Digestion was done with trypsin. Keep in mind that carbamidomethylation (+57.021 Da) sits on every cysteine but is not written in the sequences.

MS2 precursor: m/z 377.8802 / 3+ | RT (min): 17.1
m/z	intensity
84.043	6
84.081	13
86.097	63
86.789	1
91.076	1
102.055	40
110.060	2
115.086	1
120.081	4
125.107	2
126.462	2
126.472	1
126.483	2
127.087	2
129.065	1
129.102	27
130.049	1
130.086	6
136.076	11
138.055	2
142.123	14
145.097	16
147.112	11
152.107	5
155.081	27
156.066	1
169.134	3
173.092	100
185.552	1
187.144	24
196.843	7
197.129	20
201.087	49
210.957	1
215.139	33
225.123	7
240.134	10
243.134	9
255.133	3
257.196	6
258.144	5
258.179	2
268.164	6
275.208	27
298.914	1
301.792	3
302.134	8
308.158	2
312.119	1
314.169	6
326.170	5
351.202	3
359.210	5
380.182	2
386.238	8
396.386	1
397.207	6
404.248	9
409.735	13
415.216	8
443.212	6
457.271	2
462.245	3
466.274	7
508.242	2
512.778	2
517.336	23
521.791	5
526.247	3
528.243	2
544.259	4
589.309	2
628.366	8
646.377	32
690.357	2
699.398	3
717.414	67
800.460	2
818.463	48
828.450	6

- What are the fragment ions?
  147.11 y_1 +K, 275.21 y_2 +K, 404.25 y_3 +E, 517.34 y_4 +L, 646.38 y_5 +E, 717.41 y_6 +A, 359.21 y_6(2+), 818.46 y_7 +T, 409.74 y_7(2+), 466.27 y_8(2+) +L, 201.09 b_2 +AE, 314.17 b_3 +L, 415.22 b_4 +T, 129.10 y_1-H2O, 130.09 y_1-NH3, 257.20 y_2-H2O, 258.18 y_2-NH3, 386.24 y_3-H2O, 628.37 y_5-H2O, 699.40 y_6-H2O, 800.46 y_7-H2O, 457.27 y_8-H2O(2+), 521.79 y_9-H2O(2+), 397.21 b_4-H2O, 173.09 a_2, 187.14 internal LT-CO, 197.13 internal LT-H2O, 215.14 internal LT, 225.12 internal EL-H2O, 240.13 internal EK-H2O, 243.13 internal EL, 258.14 internal EK, 302.13 internal TAE, 443.21 internal AELE, 84.08 imm K-NH3, 86.10 imm L/I, 102.06 imm E

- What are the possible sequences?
  AELTAELEKK
P(correct): 99%